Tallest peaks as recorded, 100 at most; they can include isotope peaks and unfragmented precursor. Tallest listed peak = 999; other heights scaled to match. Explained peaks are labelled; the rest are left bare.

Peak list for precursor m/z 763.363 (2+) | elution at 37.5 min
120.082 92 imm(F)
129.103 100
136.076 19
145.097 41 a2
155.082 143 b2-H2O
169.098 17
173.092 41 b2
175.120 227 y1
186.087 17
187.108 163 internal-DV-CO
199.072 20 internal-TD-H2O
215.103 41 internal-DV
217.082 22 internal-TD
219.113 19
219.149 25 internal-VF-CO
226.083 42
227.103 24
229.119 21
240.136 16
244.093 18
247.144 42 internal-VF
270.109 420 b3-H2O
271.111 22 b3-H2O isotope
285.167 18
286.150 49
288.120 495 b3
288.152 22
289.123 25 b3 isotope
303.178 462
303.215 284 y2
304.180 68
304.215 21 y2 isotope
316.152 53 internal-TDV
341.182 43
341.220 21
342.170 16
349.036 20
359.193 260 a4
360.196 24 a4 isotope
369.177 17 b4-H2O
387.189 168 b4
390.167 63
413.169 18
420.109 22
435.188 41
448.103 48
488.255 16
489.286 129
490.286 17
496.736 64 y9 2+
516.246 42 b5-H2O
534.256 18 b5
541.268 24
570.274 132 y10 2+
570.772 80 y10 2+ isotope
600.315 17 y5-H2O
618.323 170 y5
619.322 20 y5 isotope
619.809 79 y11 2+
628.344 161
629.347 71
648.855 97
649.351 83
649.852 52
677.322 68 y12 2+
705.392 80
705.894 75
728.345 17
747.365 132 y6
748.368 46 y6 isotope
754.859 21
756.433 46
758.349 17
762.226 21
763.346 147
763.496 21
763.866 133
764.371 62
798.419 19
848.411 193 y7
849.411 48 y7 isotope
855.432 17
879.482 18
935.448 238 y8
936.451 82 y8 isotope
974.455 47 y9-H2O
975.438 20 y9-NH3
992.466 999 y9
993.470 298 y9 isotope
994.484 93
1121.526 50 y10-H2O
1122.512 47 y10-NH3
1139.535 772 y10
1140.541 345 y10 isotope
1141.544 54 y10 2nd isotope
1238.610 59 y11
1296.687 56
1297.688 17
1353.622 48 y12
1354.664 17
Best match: ATDVFGSTEEGEKR
Confidence: almost certain, 99%
Explained intensity: 71%; Bond coverage: 10 of 13; Protein: 26S proteasome non-ATPase regulatory subunit 12 (PSMD12, O00232); Organism: Homo sapiens; Precursor neutral mass: 1524.711 Da

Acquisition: The sample was obtained from Homo sapiens. Fragmentation used: HCD.